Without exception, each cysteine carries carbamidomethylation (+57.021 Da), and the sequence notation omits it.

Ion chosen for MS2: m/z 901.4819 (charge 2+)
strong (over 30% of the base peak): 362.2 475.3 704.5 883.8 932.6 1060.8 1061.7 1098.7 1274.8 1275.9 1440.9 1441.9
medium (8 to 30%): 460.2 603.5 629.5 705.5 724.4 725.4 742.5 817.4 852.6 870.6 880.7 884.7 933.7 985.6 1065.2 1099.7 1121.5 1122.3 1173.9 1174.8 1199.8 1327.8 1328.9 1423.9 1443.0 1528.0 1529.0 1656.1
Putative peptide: AIDEVTLQDITQISQK - 99%
Mods: none
Formula: C77H132N20O29
Monoisotopic mass: 1800.9469 Da
Matched intensity: 81%
Cleavages seen: 11 of 15
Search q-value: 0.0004
Observed mass: 1800.949 Da
Order not fixed by the main ion series: A1-V5
Annotated peaks:
362.2: y(3)
475.3: y(4)
603.5: y(5)
629.5: b(6)
704.5: y(6)
705.5: y(6) isotope
724.4: b(7)-H2O
742.5: b(7)
852.6: b(8)-H2O
870.6: b(8)
932.6: y(8)
933.7: y(8) isotope
985.6: b(9)
1060.8: y(9)
1061.7: y(9) isotope
1098.7: b(10)
1099.7: b(10) isotope
1173.9: y(10)
1174.8: y(10) isotope
1199.8: b(11)
1274.8: y(11)
1275.9: y(11) isotope
1327.8: b(12)
1328.9: b(12) isotope
1440.9: b(13)
1441.9: b(13) isotope
1528.0: b(14)
1529.0: b(14) isotope
1656.1: b(15)

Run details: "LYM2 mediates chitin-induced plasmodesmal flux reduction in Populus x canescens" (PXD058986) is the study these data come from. The sample was obtained from Populus tremula x Populus alba. Sample conditions: strain: INRA 717-1B4; material: leaf; extract: chitin bead affinity pull-down, SDS-PAGE gel slice in-gel tryptic digest. The digesting enzyme was trypsin. Analysis was carried out on LTQ Orbitrap Velos. Fragments were measured at unit resolution, so match them within 0.5 m/z.